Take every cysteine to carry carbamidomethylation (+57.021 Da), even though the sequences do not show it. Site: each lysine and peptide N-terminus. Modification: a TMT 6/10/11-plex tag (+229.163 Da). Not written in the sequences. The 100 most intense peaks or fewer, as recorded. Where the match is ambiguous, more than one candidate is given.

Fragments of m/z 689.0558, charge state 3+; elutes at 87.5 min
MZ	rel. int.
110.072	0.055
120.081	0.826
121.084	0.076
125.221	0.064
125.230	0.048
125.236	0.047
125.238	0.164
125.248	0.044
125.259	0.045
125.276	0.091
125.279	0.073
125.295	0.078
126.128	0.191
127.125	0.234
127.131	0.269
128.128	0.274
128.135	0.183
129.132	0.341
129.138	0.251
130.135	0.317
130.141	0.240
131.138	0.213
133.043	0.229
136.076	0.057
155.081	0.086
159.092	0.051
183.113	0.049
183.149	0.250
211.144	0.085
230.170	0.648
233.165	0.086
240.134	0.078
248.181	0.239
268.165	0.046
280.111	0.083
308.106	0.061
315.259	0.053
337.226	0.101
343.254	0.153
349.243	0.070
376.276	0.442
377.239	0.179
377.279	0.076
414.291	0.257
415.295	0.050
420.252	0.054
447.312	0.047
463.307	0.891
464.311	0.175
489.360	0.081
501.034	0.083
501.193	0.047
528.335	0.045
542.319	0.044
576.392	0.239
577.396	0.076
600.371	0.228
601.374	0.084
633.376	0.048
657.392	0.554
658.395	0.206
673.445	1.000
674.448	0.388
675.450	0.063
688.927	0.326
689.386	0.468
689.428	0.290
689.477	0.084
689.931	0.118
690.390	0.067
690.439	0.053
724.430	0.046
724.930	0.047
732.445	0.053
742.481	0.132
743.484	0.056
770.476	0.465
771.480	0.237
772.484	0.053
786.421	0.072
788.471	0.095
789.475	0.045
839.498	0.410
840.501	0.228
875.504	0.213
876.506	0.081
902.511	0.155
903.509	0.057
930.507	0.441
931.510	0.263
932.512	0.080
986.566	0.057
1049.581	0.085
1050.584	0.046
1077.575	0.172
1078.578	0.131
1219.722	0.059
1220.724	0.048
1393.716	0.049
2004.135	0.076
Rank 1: LAWGLCFLSDPISK
Reliability: 99%
PTMs: only the fixed ones; Precursor mass error: -1.4 ppm; Explained intensity: 73%; Bond coverage: 13 of 13; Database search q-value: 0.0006; Protein match: TraB domain containing (trabd, A0A8C5AS30); Position in protein: 218-231; Taxon: Gadus morhua; Precursor neutral mass: 2064.146 Da; Order not fixed by the main ion series: none
Fragment assignments: y1 +K = 376.276; y2 +S = 463.307; y3 +I = 576.392; y4 +P = 673.445; y4++ = 337.226; y5 +D = 788.471; y6 +S = 875.504; b1 +L = 343.254; b2 +A = 414.291; b3 +W = 600.371; b4 +G = 657.392; b5 +L = 770.476; b6 +C = 930.507; b7 +F = 1077.575; a1 = 315.259; a5 = 742.481; a6 = 902.511; a7 = 1049.581; internal PI-CO = 183.149; internal PI = 211.144; internal CF-CO = 280.111; internal CF = 308.106; immonium F = 120.081; immonium C(cam) = 133.043; immonium W = 159.092; cleaved tag = 230.170; tag reporter = 126.128; tag reporter = 127.125; tag reporter = 127.131; tag reporter = 128.128; tag reporter = 128.135; tag reporter = 129.132; tag reporter = 129.138; tag reporter = 130.135; tag reporter = 130.141; tag reporter = 131.138; immonium F isotope = 121.084; y1 isotope = 377.279; b2 isotope = 415.295; y2 isotope = 464.311; y3 isotope = 577.396; b3 isotope = 601.374; b4 isotope = 658.395; y4 isotope = 674.448; y4 2nd isotope = 675.450; a5 isotope = 743.484; b5 isotope = 771.480; b5 2nd isotope = 772.484; y5 isotope = 789.475; y6 isotope = 876.506; a6 isotope = 903.509; b6 isotope = 931.510; b6 2nd isotope = 932.512; a7 isotope = 1050.584; b7 isotope = 1078.578

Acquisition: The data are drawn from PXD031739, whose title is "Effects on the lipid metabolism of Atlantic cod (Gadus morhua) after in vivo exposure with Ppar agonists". The material is from Gadus morhua. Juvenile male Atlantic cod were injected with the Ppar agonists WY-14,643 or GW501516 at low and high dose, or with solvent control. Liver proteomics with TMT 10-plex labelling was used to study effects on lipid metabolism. Recorded for this sample: material: liver. Proteins were subjected to digestion with trypsin. Instrument and fragmentation method: Q Exactive, HCD.